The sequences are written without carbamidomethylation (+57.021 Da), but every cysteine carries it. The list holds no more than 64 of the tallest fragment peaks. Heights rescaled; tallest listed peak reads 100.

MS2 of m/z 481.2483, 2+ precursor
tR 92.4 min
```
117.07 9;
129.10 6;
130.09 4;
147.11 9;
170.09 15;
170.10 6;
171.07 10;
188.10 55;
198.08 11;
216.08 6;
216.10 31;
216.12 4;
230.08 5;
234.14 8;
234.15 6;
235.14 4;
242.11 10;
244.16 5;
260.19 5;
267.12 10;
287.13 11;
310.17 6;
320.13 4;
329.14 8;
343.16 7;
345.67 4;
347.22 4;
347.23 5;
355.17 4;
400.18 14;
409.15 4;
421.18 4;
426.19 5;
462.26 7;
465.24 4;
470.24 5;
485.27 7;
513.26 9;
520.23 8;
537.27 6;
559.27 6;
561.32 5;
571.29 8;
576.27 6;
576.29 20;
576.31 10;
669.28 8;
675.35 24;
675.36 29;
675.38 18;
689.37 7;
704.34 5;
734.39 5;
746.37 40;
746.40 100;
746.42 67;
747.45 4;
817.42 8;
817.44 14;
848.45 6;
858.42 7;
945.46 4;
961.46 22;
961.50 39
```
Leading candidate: GSAAVNDLSK
Posterior probability: 0.99
Mods: none
Formula: C39H68N12O16
Mass error: -5.8 ppm
Matched intensity: 40%
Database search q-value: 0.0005
Measured neutral mass: 960.482 Da
Order not fixed by the main ion series: G1-S2, L8-S9
Fragment annotation: 117.07 = a2, 147.11 = y1, 188.10 = a3, 198.08 = b3-H2O, 216.10 = b3, 287.13 = b4, 329.14 = VND internal, 343.16 = NDL internal, 347.23 = y3, 400.18 = AVND internal, 462.26 = y4, 559.27 = y5-NH3, 576.31 = y5, 675.36 = y6, 746.40 = y7, 817.44 = y8

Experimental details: Sample conditions: organism: Helicobacter pylori. Proteins were proteolysed with trypsin.